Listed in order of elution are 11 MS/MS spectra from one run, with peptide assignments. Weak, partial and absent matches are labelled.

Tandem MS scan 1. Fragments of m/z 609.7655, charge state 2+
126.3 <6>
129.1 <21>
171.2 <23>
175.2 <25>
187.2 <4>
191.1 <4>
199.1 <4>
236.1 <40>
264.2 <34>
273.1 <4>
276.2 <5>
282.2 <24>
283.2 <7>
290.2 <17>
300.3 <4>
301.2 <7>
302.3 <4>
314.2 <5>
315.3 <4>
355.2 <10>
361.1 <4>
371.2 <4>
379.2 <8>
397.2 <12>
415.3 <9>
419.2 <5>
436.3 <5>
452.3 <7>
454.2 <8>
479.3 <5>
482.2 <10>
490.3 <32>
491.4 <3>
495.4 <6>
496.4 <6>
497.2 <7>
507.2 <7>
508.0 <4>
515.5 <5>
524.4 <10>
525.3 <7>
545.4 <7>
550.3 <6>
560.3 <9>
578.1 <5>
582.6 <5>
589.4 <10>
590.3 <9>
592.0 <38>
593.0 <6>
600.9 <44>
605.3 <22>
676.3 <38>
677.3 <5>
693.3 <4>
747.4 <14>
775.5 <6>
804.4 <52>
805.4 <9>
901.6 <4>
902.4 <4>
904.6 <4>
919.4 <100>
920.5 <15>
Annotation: 175.2 y1; 290.2 y2; 419.2 y3; 490.3 y4; 605.3 y5; 676.3 y6; 747.4 y7; 804.4 y8; 919.4 y9; 524.4 y10^2; 300.3 b2; 415.3 b3; 273.1 y2-NH3; 282.2 b2-H2O; 397.2 b3-H2O; 454.2 b4-H2O; 600.9 precursor-H2O^2; 491.4 y4 iso1; 677.3 y6 iso1; 805.4 y8 iso1; 920.5 y9 iso1
Best match: [+42.0106]-EKDGAADAEDR (confidence 0.75); alternatively EK[+42.0106]DGAADAEDR (confidence 0.10)
Precursor neutral mass: 1217.516 Da

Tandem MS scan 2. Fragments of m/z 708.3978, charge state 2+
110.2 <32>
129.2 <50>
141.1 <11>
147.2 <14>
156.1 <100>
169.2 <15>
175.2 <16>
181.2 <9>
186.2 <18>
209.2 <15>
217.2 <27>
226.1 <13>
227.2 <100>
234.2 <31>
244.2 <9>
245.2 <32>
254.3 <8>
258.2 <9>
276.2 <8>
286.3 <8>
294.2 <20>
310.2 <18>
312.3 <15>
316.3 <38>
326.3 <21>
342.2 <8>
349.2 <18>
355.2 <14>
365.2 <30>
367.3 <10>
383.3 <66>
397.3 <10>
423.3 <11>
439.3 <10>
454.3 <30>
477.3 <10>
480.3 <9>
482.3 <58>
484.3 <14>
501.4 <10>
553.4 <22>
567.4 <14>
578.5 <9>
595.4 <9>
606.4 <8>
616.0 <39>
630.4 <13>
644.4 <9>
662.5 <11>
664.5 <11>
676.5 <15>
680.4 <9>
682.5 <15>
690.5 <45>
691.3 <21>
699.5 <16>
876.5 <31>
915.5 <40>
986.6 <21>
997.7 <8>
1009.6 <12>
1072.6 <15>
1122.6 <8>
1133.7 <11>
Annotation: 147.2 y1; 234.2 y2; 349.2 y3; 477.3 y4; 606.4 y5; 915.5 y8; 986.6 y9; 1133.7 y10; 567.4 y10^2; 616.0 y11^2; 186.2 b2; 501.4 b5; 129.2 y1-H2O; 217.2 y2-NH3; 169.2 b2-NH3; 484.3 b5-NH3; 699.5 precursor-H2O^2
Best match: GKPFAPLVEKN[+0.9840]SK (confidence 0.98)
Calculated mass: 1414.7820 Da
Precursor error: -0.7 ppm
Intensity explained: 26%
Bonds covered: 9 of 12
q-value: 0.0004
Precursor neutral mass: 1414.781 Da
Stretches of unproven order: G1-K2, P6-V8

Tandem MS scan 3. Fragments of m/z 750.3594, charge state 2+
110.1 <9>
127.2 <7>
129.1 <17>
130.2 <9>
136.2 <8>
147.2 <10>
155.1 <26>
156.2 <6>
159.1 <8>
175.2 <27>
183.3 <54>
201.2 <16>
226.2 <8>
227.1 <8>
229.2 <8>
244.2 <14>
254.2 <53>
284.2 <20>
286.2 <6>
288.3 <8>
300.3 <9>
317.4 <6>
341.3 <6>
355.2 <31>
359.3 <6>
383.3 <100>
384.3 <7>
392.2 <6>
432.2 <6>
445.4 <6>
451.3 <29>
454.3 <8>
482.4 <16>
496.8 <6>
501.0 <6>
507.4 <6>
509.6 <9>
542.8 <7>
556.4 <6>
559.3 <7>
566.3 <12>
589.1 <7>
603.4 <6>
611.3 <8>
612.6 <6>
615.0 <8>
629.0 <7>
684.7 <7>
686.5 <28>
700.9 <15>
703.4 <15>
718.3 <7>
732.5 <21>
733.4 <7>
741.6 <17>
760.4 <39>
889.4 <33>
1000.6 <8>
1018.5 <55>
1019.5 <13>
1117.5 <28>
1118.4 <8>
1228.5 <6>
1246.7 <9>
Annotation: 175.2 y1; 288.3 y2; 451.3 y3; 566.3 y4; 703.4 y5; 760.4 y6; 889.4 y7; 445.4 y7^2; 1018.5 y8; 1117.5 y9; 559.3 y9^2; 1246.7 y10; 183.3 b2; 254.2 b3; 383.3 b4; 482.4 b5; 611.3 b6; 686.5 y5-NH3; 1000.6 y8-H2O; 1228.5 y10-H2O; 615.0 y10-H2O^2; 155.1 a2; 226.2 a3; 355.2 a4; 454.3 a5; 741.6 precursor-H2O^2; 110.1 H immonium; 136.2 Y immonium; 384.3 b4 iso1; 1019.5 y8 iso1; 1118.4 y9 iso1
Best match: [+26.0157]-VGAEVEEGHDYIR (confidence 0.85)
Calculated mass: 1498.7052 Da
Precursor error: -0.6 ppm
Intensity explained: 70%
Bonds covered: 11 of 12
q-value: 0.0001
Precursor neutral mass: 1498.704 Da
Stretches of unproven order: V1-G2

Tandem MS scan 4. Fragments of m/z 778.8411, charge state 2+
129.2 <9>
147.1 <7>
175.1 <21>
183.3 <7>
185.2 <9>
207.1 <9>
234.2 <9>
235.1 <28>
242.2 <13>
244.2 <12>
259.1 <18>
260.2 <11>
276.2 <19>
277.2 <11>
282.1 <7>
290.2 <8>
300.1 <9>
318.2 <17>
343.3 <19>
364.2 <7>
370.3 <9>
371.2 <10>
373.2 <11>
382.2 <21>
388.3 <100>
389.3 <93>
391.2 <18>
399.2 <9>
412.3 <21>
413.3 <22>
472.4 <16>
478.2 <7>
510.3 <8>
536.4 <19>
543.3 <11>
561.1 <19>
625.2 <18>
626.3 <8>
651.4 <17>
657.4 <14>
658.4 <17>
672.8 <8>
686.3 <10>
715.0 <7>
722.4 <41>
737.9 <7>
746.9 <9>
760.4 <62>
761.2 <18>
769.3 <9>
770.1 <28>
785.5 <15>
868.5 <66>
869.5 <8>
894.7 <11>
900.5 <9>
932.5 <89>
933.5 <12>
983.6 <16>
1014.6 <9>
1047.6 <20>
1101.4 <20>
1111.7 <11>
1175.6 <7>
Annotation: 175.1 y1; 276.2 y2; 536.4 y4; 651.4 y5; 722.4 y6; 932.5 y8; 1047.6 y9; 1175.6 y10; 382.2 b3; 510.3 b4; 625.2 b5; 364.2 b3-H2O; 770.1 precursor-H2O^2; 626.3 b5 iso1; 933.5 y8 iso1
Best match: M[+31.9898]SMQDPIADM[+15.9949]LTR (confidence 0.50); alternatively MSM[+31.9898]QDPIADM[+15.9949]LTR (confidence 0.40)
Precursor neutral mass: 1555.668 Da

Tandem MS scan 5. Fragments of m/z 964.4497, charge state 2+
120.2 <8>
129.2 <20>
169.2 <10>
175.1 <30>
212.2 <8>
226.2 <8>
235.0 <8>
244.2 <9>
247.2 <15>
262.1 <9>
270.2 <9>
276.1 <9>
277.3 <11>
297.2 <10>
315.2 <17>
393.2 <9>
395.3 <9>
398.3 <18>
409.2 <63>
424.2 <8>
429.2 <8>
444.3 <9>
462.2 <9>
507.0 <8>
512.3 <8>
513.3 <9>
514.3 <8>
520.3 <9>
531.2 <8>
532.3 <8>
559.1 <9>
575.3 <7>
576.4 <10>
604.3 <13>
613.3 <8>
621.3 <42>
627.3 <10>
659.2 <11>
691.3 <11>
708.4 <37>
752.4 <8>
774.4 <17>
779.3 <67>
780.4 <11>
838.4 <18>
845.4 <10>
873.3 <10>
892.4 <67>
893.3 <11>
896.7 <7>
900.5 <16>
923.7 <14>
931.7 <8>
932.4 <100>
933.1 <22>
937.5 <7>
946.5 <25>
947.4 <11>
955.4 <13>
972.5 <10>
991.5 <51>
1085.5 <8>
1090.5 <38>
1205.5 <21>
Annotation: 175.1 y1; 409.2 y3; 621.3 y5; 708.4 y6; 779.3 y7; 892.4 y8; 991.5 y9; 1090.5 y10; 1205.5 y11; 900.5 y16^2; 315.2 b3; 462.2 b4; 576.4 b5; 838.4 b7; 937.5 b8; 575.3 b10^2; 604.3 y5-NH3; 691.3 y6-NH3; 169.2 b2-NH3; 297.2 b3-H2O; 444.3 b4-H2O; 559.1 b5-NH3; 955.4 precursor-H2O^2; 120.2 F immonium; 780.4 y7 iso1; 893.3 y8 iso1
Best match: KGEM[+15.9949]NFDVVIASPDAM[+31.9898]R (confidence 0.85)
Calculated mass: 1926.8815 Da
Precursor error: +1.7 ppm
Intensity explained: 55%
Bonds covered: 13 of 16
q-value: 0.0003
Precursor neutral mass: 1926.885 Da
Stretches of unproven order: G2-E3, P13-D14, A15-M16

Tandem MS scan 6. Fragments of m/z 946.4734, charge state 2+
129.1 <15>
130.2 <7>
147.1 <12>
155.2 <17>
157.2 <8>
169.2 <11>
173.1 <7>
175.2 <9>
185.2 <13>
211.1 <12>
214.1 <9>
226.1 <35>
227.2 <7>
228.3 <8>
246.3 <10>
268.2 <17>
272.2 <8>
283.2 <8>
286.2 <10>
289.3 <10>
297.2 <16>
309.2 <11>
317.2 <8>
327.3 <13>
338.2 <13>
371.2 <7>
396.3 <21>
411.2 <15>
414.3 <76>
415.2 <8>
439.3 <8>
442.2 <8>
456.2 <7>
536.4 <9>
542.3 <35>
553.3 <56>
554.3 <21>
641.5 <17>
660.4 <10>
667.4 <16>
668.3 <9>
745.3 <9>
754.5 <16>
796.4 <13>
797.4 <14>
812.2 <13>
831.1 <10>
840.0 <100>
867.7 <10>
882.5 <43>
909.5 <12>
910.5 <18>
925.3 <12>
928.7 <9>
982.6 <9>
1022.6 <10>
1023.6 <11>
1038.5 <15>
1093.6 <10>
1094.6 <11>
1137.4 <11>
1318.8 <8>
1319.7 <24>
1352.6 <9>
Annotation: 175.2 y1; 272.2 y2; 456.2 y4; 553.3 y5; 668.3 y6; 797.4 y7; 910.5 y8; 1023.6 y9; 1094.6 y10; 1319.7 y12; 660.4 y12^2; 185.2 b2; 982.6 b10; 439.3 y4-NH3; 536.4 y5-NH3; 411.2 b4-H2O; 286.2 a3; 157.2 a2 or y1-H2O; 554.3 y5 iso1
Best match: IAEDGSPQALIEN[+0.9840]PPSPR (confidence 0.80); alternatively IAEDGSPQ[+0.9840]ALIENPPSPR (confidence 0.10)
Precursor neutral mass: 1890.932 Da

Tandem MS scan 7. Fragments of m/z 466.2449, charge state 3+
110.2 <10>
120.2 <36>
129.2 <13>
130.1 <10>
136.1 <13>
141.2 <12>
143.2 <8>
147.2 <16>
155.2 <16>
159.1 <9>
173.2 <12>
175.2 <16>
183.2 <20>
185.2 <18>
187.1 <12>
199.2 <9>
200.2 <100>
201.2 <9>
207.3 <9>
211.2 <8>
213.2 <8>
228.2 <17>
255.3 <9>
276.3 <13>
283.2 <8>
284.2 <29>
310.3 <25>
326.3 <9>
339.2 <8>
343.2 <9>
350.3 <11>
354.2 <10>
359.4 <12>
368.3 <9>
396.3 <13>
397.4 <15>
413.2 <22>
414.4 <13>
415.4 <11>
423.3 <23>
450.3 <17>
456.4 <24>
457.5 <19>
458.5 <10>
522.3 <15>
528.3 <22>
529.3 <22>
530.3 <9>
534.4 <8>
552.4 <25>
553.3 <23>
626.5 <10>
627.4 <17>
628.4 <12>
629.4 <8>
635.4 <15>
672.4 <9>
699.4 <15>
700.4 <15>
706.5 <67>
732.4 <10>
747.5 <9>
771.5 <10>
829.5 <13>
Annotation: 175.2 y1; 276.3 y2; 413.2 y3; 528.3 y4; 627.4 y5; 423.3 y7^2; 552.4 b5; 699.4 b6; 396.3 y3-NH3; 350.3 b3 or b6^2; 110.2 H immonium; 120.2 F immonium
Best match: [+26.0157]-PLLDSFAVDHTR (confidence 0.80)
Precursor neutral mass: 1395.713 Da

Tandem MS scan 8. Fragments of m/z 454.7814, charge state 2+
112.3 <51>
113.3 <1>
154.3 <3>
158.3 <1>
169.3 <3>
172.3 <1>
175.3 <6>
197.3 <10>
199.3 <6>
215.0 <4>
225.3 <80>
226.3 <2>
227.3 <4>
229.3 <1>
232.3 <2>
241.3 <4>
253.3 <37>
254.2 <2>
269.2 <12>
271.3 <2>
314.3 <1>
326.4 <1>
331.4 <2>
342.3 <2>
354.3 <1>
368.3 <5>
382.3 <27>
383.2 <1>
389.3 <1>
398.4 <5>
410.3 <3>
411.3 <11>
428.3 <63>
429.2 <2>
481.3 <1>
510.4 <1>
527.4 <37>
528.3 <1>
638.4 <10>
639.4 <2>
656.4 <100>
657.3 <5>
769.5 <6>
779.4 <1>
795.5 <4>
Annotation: 175.3 y1; 428.3 y4; 527.4 y5; 656.4 y6; 769.5 y7; 253.3 b2; 382.3 b3; 410.3 y4-H2O; 411.3 y4-NH3; 638.4 y6-H2O; 112.3 a1; 225.3 a2; 383.2 b3 iso1; 429.2 y4 iso1; 528.3 y5 iso1; 657.3 y6 iso1
Best match: [+26.0157]-ILEVPVGR (confidence 0.80)
Precursor neutral mass: 907.548 Da

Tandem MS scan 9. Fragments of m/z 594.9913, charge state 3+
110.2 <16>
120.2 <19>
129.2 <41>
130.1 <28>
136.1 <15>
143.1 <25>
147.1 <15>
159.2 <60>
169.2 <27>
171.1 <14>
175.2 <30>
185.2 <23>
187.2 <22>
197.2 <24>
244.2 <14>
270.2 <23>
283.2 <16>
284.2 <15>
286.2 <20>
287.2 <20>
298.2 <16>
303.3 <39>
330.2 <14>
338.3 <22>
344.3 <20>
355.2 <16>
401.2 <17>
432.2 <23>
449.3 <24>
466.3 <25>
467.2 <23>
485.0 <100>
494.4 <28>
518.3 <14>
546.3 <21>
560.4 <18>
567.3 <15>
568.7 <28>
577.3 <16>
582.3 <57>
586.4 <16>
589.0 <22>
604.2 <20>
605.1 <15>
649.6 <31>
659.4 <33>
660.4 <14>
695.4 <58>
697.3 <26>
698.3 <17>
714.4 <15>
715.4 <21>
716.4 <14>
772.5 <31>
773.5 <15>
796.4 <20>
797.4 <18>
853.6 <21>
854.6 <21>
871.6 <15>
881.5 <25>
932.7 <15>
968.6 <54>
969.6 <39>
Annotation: 175.2 y1; 303.3 y2; 546.3 y4; 659.4 y5; 330.2 y5^2; 772.5 y6; 871.6 y7; 968.6 y8; 485.0 y8^2; 649.6 y11^2; 715.4 b6; 286.2 y2-NH3; 401.2 y3-NH3; 298.2 b2-NH3; 582.3 b5-H2O; 697.3 b6-H2O; 344.3 a3; 159.2 W immonium; 660.4 y5 iso1; 773.5 y6 iso1; 969.6 y8 iso1
Best match: QWGIDDVPVIIQDKR isolated at M+1 (confidence 0.99)
Calculated mass: 1780.9472 Da
Intensity explained: 43%
Bonds covered: 9 of 14
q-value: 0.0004
Precursor neutral mass: 1781.952 Da (M+1 peak)
Stretches of unproven order: Q1-I4, Q12-D13

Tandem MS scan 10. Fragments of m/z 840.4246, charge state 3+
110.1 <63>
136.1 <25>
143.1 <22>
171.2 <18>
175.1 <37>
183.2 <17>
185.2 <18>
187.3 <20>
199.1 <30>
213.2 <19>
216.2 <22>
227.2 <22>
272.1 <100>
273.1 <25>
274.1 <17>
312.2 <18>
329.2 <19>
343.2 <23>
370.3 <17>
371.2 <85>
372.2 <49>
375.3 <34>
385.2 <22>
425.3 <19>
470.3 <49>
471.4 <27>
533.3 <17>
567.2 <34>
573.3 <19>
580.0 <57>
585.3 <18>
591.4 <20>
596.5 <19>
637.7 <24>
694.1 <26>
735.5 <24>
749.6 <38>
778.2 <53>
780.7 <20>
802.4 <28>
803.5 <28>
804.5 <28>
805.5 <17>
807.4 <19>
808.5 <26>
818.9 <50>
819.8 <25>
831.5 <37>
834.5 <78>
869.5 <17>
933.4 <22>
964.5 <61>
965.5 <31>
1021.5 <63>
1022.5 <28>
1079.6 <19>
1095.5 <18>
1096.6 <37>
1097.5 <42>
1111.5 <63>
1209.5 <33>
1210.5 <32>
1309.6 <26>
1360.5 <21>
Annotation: 175.1 y1; 375.3 y3; 591.4 y5; 964.5 y8; 1021.5 y9; 580.0 y10^2; 694.1 y12^2; 808.5 y14^2; 272.1 b4^2; 803.5 b6; 778.2 b13^2; 573.3 y5-H2O or y15^3; 749.6 b19^3 or b12^2; 1095.5 y19-NH3^2 or y19-H2O^2; 834.5 precursor-H2O^3; 110.1 H immonium; 136.1 Y immonium; 965.5 y8 iso1; 1022.5 y9 iso1
Best match: [+43.0058]-RIETLFTNDLDHGPYISETVR (confidence 0.55)
Precursor neutral mass: 2518.252 Da

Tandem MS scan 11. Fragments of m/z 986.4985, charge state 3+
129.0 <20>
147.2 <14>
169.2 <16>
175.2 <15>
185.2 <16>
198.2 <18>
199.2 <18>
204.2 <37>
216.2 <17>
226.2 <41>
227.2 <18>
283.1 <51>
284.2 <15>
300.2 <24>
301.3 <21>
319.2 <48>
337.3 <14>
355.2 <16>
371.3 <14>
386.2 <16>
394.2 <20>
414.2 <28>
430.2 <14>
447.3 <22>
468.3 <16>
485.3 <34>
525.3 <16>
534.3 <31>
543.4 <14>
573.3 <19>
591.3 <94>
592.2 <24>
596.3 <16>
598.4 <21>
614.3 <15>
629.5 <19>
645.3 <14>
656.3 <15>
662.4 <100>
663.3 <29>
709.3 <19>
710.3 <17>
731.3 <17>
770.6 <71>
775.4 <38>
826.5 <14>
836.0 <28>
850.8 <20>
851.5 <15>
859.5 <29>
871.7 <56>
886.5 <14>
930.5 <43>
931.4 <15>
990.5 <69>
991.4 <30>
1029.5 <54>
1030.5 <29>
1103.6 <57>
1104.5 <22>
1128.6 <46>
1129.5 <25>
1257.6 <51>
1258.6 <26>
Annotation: 147.2 y1; 204.2 y2; 319.2 y3; 534.3 y5; 591.3 y6; 662.4 y7; 775.4 y8; 990.5 y10; 1103.6 y11; 850.8 y17^2; 185.2 b2; 300.2 b3; 731.3 b6; 859.5 b7; 930.5 b8; 1029.5 b9; 1128.6 b10; 1257.6 b11; 629.5 b11^2; 770.6 b14^2; 836.0 b15^2; 871.7 b16^2; 129.0 y1-H2O; 573.3 y6-H2O; 645.3 y7-NH3; 447.3 y4 or b4; 592.2 y6 iso1; 663.3 y7 iso1; 931.4 b8 iso1; 991.4 y10 iso1; 1030.5 b9 iso1; 1104.5 y11 iso1; 1129.5 b10 iso1; 1258.6 b11 iso1
Best match: LADFFHQAVVEPQGMAILSQIAGSQN[+0.9840]GK (confidence 0.50); alternatively IADFFHQAVVEPQGMAILSQIAGSQN[+0.9840]GK (confidence 0.50)
Precursor neutral mass: 2956.474 Da

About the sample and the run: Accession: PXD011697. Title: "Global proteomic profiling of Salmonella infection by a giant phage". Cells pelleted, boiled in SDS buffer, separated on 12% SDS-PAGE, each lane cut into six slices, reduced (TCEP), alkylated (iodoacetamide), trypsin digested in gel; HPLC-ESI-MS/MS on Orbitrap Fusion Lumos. The protein sample was treated with trypsin for digestion. The mass spectrometer used for acquisition was Orbitrap Fusion Lumos. Low-resolution MS/MS; allow 0.5 m/z on fragment masses.